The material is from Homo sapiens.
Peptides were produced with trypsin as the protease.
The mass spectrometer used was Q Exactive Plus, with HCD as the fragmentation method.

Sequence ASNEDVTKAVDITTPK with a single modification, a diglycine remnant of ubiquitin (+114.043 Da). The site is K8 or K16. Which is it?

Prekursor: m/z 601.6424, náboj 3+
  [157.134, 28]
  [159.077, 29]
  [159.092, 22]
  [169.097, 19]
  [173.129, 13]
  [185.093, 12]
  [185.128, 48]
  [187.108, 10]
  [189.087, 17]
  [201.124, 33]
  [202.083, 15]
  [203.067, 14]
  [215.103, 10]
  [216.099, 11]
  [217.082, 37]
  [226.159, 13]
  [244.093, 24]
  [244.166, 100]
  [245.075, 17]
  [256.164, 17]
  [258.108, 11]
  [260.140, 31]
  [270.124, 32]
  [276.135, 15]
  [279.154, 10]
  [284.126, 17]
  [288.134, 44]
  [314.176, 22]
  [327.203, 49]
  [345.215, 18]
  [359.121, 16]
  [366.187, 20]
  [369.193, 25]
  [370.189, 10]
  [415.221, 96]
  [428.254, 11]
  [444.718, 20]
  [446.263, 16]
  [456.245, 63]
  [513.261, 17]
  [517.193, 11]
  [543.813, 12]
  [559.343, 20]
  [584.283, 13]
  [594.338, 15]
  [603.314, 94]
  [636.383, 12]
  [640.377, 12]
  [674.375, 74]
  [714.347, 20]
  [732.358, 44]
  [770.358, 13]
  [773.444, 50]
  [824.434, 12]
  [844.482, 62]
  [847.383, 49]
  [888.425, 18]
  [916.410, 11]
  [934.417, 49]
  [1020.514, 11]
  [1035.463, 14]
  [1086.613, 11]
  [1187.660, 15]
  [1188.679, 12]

A modification at K8 accounts for y2 at 244.166, y6 at 674.375 and y8 at 844.482, whereas one at K16 does not. The modification lies on K8, hence ASNEDVTK(+114.04)AVDITTPK.

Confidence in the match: secure
Fragment matches: 159.08 b2, 244.17 y2, 327.20 y3-H2O, 345.22 y3, 359.12 int NED, 428.25 y4-H2O, 446.26 y4, 517.19 b5, 543.81 y9^2, 559.34 y5, 594.34 y10^2, 674.38 y6, 773.44 y7, 844.48 y8, 1086.61 y9, 1187.66 y10